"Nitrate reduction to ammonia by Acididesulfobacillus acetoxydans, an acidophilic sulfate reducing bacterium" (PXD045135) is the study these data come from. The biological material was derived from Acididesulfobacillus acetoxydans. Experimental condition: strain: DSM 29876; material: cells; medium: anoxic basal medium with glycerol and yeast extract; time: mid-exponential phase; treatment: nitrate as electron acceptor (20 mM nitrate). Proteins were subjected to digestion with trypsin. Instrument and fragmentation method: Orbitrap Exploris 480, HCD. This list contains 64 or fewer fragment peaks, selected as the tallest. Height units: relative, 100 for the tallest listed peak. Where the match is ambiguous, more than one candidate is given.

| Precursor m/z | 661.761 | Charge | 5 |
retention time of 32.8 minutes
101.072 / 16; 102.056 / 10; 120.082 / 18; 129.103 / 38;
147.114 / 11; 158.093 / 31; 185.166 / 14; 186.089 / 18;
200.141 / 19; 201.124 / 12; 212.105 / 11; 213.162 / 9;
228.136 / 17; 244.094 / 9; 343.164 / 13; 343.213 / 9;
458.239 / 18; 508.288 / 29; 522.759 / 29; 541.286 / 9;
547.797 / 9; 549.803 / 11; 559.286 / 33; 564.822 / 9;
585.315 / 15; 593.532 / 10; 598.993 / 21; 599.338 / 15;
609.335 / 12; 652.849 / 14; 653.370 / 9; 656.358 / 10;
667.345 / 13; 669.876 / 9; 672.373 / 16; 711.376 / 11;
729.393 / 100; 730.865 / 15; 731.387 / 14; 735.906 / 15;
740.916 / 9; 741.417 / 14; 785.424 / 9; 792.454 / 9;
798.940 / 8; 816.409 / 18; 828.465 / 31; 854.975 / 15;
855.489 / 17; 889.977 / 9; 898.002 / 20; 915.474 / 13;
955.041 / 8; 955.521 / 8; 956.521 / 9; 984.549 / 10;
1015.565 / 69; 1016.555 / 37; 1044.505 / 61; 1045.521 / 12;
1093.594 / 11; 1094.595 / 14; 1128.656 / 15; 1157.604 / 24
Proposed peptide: NATVDKLLNEAVQNPNLDQVIPTYHKIEK
Reliability: probable, 90%
Formula: C146H238N40O47
Calculated mass: 3303.7463 Da
Matched intensity: 34%
Bonds covered: 10 of 28
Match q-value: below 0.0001
Protein match: Periplasmic oligopeptide-binding protein (DEACI_1014, A0A8S0WWL1)
Measured neutral mass: 3303.769 Da
Matched peaks:
y(1) 147.11
y(8) 1015.57
y(8)^2+ 508.29
y(9) 1128.66
y(9)^2+ 564.82
y(12)^2+ 735.91
y(13)^2+ 792.45
y(15)^2+ 898.00
y(15)^3+ 598.99
b(2) 186.09
b(8) 855.49
b(10)^2+ 549.80
b(11)^2+ 585.32
y(1)-H2O 129.10
y(11)-NH3^2+ 669.88
b(10)-NH3^2+ 541.29
a(2) 158.09
int(NLD) 343.16
int(PNLDQV) 667.35
Q immonium 101.07
E immonium 102.06